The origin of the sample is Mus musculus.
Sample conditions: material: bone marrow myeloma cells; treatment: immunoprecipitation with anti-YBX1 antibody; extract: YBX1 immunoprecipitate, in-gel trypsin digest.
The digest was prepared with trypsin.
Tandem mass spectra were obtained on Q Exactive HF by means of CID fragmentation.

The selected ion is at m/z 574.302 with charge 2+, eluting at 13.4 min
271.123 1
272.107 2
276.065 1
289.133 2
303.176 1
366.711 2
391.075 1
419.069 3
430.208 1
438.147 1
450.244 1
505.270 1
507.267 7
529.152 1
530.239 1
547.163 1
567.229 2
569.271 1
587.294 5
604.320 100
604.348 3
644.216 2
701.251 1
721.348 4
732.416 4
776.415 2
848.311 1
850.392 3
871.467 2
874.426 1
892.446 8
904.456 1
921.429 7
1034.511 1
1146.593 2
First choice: LLAESESAATR
Est. probability: 90%
Could also be: none
PTMs: none | Cleavages seen: 5 of 10 | Source protein: Signal-induced proliferation-associated protein 1 (Sipa1, P46062) | Residues: 1011-1021 | Organism: Mus musculus | Measured neutral mass: 1146.589 Da | Order taken from the database: S5-E6, S7-R11
Peaks accounted for: 505.270 = y5, 721.348 = y7, 850.392 = y8, 921.429 = y9, 1034.511 = y10